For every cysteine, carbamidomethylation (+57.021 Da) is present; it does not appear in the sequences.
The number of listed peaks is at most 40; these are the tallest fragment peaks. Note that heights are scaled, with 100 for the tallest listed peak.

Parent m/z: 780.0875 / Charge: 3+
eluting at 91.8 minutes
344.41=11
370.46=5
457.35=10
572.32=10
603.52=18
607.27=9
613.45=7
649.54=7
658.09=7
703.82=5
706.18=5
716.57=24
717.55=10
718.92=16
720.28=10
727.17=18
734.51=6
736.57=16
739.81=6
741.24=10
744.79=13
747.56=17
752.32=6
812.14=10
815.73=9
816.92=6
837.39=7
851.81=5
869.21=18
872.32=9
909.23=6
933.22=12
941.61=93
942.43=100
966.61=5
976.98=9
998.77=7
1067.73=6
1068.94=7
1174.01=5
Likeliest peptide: S[+27.9949]DLIPLLENAKDDAVLESVIR, probability 55% or [+27.9949]-SDLIPLLENAKDDAVLESVIR, probability 25%
Precursor neutral mass: 2337.241 Da
Ion assignments, taking the likeliest candidate: 344.41: b(3)+, 370.46: y(3)-NH3+, 457.35: b(4)+, 603.52: y(5)+, 716.57: y(6)+, 717.55: y(6)+ M+1, 727.17: b(13)++, 812.14: b(15)++, 815.73: y(7)+, 816.92: y(7)+ M+1, 933.22: b(17)++, 941.61: y(17)++, 976.98: b(18)++

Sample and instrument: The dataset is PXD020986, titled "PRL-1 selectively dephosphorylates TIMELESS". Biological source: Drosophila melanogaster. Sample details: strain: S2; material: cells, immunoprecipitated gel band. enzyme=trypsin. Note that the data were acquired on LTQ Orbitrap Elite with CID fragmentation. Expect fragment mass errors of up to 0.5 m/z.